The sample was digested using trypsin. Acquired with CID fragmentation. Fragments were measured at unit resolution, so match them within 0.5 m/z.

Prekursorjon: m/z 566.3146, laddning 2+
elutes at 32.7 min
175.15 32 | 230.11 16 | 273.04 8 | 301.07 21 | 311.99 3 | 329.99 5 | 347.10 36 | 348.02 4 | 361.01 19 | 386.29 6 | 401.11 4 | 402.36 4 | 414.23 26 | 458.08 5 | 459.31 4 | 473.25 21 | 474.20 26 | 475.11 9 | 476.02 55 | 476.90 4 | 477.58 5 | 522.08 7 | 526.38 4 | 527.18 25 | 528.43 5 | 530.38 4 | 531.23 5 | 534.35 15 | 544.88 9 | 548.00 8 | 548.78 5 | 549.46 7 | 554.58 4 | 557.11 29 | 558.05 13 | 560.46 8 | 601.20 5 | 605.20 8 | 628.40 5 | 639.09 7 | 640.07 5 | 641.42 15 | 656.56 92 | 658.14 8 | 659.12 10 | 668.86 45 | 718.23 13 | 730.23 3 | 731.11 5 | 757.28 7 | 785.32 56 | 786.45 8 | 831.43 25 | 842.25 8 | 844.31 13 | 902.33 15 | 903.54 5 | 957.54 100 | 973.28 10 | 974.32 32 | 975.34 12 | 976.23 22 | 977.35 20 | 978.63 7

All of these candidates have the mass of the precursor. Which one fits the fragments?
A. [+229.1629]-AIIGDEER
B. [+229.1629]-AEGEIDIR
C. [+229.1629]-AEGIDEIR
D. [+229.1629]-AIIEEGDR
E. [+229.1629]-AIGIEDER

Answer: D

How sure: 0.99
Peaks accounted for: b7 = 957.54; b4 = 656.56; b5 = 785.32; y4 = 476.02; y3 = 347.10; y1 = 175.15; prec-H2O++ = 557.11; b2 = 414.23; y7 = 831.43; b3 = 527.18; b1 = 301.07; y6 = 718.23; y5 = 605.20; b6 = 842.25; b5 13C = 786.45; a2 = 386.29; y3-NH3 = 329.99; a4 = 628.40; y4-H2O = 458.08; y4 13C = 476.90